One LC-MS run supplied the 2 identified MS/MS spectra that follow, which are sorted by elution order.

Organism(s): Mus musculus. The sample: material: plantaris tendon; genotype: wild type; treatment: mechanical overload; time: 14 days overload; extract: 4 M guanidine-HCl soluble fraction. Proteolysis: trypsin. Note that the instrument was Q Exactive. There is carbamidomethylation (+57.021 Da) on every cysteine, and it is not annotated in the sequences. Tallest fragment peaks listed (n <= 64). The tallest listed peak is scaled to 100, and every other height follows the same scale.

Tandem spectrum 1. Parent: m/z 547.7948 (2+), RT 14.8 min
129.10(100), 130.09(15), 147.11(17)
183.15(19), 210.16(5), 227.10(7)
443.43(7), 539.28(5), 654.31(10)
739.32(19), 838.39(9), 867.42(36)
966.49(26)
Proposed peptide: KVNVVEQEK and a sodium ion in place of a proton (+21.982 Da), position not fixed by the fragments
How sure: 90%
Alternative assignments: none
Fragment ions:
147.11	y1
654.31	y5
867.42	y7
966.49	y8
129.10	y1-H2O
130.09	y1-NH3
210.16	b2-H2O
539.28	parent-NH3++

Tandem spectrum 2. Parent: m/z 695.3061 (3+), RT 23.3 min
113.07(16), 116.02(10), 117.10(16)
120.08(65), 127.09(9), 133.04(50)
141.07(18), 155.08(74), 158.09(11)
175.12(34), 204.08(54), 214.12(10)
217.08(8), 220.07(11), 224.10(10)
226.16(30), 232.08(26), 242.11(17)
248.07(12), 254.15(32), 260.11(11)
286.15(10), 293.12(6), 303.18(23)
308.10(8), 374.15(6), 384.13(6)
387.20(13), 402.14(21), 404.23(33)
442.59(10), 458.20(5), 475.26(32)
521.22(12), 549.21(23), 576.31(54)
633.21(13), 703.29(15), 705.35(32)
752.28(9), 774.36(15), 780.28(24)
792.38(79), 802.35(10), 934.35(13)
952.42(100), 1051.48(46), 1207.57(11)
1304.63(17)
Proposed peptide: CAPGSCFPGVVCSETATGAR
How sure: 99%
Alternative assignments: none
Explained intensity: 84%
Fragment ions:
175.12	y1
303.18	y3
404.23	y4
475.26	y5
576.31	y6
705.35	y7
792.38	y8
952.42	y9
1051.48	y10
1207.57	y12
1304.63	y13
232.08	b2
633.21	b6
780.28	b7
934.35	b9
158.09	y1-NH3
286.15	y3-NH3
387.20	y4-NH3
133.04	a1
204.08	a2
752.28	a7
127.09	internal PG-CO
155.08	internal PG
217.08	internal SE
220.07	internal SC-CO
224.10	internal PGS-H2O
242.11	internal PGS
248.07	internal SC
254.15	internal PGV
260.11	internal VC
308.10	internal CF
402.14	internal PGSC
549.21	internal PGSCF
120.08	imm F